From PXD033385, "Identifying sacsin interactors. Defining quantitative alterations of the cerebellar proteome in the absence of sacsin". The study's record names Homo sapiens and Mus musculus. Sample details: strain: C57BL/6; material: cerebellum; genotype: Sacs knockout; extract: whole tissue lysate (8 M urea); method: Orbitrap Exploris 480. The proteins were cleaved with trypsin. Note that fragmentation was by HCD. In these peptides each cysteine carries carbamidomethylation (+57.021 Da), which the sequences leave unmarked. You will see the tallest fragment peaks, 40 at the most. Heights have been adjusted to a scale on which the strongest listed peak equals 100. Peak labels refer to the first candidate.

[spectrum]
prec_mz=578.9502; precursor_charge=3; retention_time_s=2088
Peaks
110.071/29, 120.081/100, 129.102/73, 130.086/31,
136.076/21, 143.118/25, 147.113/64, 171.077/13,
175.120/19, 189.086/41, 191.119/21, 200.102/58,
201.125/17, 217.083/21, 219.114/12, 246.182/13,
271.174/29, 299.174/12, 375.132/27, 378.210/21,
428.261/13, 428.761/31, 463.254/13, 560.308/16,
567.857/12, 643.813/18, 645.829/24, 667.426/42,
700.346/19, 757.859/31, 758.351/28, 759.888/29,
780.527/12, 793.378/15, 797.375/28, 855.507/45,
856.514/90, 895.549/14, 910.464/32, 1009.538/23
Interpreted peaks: 147.11 y1+, 645.83 y12++, 759.89 y14++, 217.08 b2+, 129.10 y1-H2O+, 130.09 y1-NH3+, 189.09 a2+
Interpretation: SEDLDNSIDKTEAGIK (confidence 60%)
Neutral mass: 1733.829 Da